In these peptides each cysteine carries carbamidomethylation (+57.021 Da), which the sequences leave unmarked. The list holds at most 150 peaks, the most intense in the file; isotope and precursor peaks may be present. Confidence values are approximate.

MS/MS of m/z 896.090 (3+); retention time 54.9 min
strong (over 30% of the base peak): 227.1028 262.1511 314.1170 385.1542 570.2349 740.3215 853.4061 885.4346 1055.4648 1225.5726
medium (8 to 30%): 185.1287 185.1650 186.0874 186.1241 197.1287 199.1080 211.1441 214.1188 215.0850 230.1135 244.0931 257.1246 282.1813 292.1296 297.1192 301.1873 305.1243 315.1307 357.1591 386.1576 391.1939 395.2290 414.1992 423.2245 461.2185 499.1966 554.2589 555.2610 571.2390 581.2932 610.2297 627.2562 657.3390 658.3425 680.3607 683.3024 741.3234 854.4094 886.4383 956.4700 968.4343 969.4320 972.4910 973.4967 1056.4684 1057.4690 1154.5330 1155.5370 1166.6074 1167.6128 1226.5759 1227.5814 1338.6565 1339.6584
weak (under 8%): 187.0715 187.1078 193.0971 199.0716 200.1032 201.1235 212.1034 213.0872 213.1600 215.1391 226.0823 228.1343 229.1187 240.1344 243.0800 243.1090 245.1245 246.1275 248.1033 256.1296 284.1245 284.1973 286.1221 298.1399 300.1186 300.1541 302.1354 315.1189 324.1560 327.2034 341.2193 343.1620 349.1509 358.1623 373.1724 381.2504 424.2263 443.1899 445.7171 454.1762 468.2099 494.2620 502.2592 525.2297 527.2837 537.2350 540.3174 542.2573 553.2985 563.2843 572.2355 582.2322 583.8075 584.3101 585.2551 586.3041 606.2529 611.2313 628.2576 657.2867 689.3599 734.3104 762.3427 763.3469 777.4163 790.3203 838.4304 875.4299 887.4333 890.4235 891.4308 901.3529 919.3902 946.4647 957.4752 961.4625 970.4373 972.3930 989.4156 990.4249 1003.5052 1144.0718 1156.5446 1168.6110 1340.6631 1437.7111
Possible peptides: {"CVAANAGYQADQVIAVSDLGEYESR": "confident"}
Modified residues: only the fixed ones
Molecular formula: C113H176N32O42S
Matched intensity: 44%
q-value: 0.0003
Taxon: Vibrio anguillarum
Peak identities:
| m/z | ion |
|---|---|
| 570.2349 | b6-17 |
| 740.3215 | y6 |
| 1055.4648 | y9 |
| 853.4061 | y7 |
| 262.1511 | y2 |
| 1225.5726 | y11 |
| 741.3234 | y6 iso1 |
| 257.1246 | internal-AAN |
| 1154.5330 | y10 |
| 1056.4684 | y9 iso1 |
| 1226.5759 | y11 iso1 |
| 627.2562 | b7-17 |
| 554.2589 | y4 |
| 968.4343 | y8 |
| 499.1966 | b5-17 |
| 1338.6565 | y12 |
| 571.2390 | b6-17 iso1 |
| 1155.5370 | y10 iso1 |
| 854.4094 | y7 iso1 |
| 683.3024 | y5 |
| 1339.6584 | y12 iso1 |
| 391.1939 | y3 |
| 1227.5814 | y11 iso2 |
| 969.4320 | y8 iso1 |
| 315.1307 | internal-QAD |
| 1057.4690 | y9 iso2 |
| 414.1992 | internal-ADQV |
| 292.1296 | internal-AGY |
| 555.2610 | y4 iso1 |
| 790.3203 | b8-17 |
| 1156.5446 | y10 iso2 |
| 343.1620 | internal-DQV |
| 989.4156 | b10-17 |
| 1340.6631 | y12 iso2 |
| 243.1090 | internal-NAG |
| 970.4373 | y8 iso2 |
| 349.1509 | internal-GYQ |
| 284.1973 | internal-VIA |
| 341.2193 | internal-QVI |
| 245.1245 | y2-17 |
| 443.1899 | internal-QADQ |
| 628.2576 | b7-17 iso1 |
| 373.1724 | internal-AVSD |
| 1437.7111 | y13 |
| 302.1354 | internal-VSD |
| 537.2350 | y4-17 |
| 300.1541 | internal-LGE |
| 990.4249 | b10-17 iso1 |
| 284.1245 | internal-VSD-18 |

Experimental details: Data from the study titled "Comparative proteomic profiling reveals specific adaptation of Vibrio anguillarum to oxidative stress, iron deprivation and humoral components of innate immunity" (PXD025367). The origin of the sample is Vibrio anguillarum. Enzyme used for proteolysis: trypsin. Spectra from Q Exactive, fragmentation method HCD.